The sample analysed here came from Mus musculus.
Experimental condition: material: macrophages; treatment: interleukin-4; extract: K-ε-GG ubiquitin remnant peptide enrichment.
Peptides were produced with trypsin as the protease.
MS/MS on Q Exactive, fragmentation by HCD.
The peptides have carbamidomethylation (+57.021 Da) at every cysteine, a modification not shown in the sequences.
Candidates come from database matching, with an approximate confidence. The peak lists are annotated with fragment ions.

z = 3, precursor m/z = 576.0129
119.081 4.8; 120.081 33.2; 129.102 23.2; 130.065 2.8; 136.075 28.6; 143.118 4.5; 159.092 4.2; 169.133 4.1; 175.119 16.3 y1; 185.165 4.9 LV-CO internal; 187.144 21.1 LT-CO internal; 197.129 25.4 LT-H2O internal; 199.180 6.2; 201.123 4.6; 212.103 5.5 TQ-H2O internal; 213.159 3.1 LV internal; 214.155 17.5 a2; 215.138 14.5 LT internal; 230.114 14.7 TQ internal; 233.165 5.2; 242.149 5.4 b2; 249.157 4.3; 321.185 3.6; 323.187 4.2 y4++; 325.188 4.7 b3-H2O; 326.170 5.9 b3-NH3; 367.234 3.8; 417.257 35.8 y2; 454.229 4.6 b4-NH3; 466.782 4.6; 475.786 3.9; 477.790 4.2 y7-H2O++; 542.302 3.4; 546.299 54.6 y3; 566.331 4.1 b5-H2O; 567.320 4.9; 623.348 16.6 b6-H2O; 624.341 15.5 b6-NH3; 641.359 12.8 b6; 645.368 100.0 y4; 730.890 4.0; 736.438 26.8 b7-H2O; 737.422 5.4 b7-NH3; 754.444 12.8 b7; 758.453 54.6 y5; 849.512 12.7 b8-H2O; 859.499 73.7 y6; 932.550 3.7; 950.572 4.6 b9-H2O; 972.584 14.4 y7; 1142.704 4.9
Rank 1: QLTQLGLLTLVEK[GG]R, probability 99%
Modifications: a diglycine remnant of ubiquitin on K13
Elemental formula: C76H136N22O23
Theoretical neutral mass: 1725.0149 Da
Precursor mass error: +1.2 ppm
Matched intensity: 79%
Bond coverage: 9 of 13
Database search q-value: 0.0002
Organism: Mus musculus
Order not shown by the fragments: Q1-L2, T3-G6